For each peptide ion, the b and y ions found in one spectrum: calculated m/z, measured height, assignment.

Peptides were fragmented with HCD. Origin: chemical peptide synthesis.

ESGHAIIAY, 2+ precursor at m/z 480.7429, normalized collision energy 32
182.08 999 y1
253.12 290 y2
298.15 10 b6^2+
411.16 120 b4
482.20 509 b5
595.28 529 b6
708.37 220 b7
779.40 60 b8

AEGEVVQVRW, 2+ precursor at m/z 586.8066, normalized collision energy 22
201.09 589 b2
205.10 150 y1
258.11 120 b3
361.20 370 y2
387.15 390 b4
393.73 30 y6^2+
460.27 260 y3
484.76 180 b9^2+
486.22 360 b5
486.77 150 y8^2+
551.29 80 y9^2+
585.29 230 b6
588.33 659 y4
687.39 999 y5
713.35 120 b7
786.46 689 y6
812.41 150 b8
915.50 90 y7
968.52 170 b9
972.53 919 y8

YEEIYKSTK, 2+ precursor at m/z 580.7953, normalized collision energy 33
147.11 180 y1
248.16 80 y2
293.11 769 b2
335.19 320 y3
370.22 30 y6^2+
422.16 360 b3
434.74 60 y7^2+
463.29 280 y4
499.26 90 y8^2+
535.24 70 b4
626.35 629 y5
739.43 410 y6
868.48 999 y7
997.52 430 y8

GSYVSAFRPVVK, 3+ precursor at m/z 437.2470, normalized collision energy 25
145.06 150 b2
147.11 100 y1
173.13 20 y3^2+
246.18 30 y2
308.12 50 b3
373.24 20 y6^2+
408.76 60 y7^2+
442.30 30 y4
452.27 899 y8^2+
501.81 999 y9^2+
583.34 789 y10^2+
598.40 20 y5
626.86 10 y11^2+
745.47 40 y6
816.51 40 y7
903.54 180 y8

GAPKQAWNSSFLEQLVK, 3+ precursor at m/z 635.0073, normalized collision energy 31
129.07 290 b2
147.11 410 y1
226.12 30 b3
244.17 20 y4^2+
246.18 230 y2
354.21 130 b4
359.27 180 y3
365.23 80 y6^2+
370.20 40 b7^2+
427.22 170 b8^2+
438.76 90 y7^2+
470.74 150 b9^2+
482.27 90 b5
487.32 280 y4
553.31 340 b6
616.37 779 y5
644.33 10 b12^2+
675.86 10 y11^2+
708.85 50 b13^2+
711.37 40 y12^2+
729.45 999 y6
739.39 300 b7
839.45 40 y14^2+
853.43 110 b8
876.52 709 y7
887.98 160 y15^2+
940.46 30 b9
963.55 450 y8
1027.50 60 b10
1050.58 300 y9
1164.63 120 y10
1174.56 40 b11
1350.71 20 y11
1416.69 10 b13
1421.74 20 y12

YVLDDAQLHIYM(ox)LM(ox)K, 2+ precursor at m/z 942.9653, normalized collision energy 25
263.14 999 b2
294.15 500 y2
606.28 250 b5
697.84 500 y11^2+
717.33 500 y5
755.36 500 y12^2+
811.90 999 y13^2+
830.42 500 y6
918.46 250 b8
967.47 749 y7
1055.52 500 b9
1080.56 500 y8
1168.60 500 b10
1331.66 500 b11
1509.71 250 y12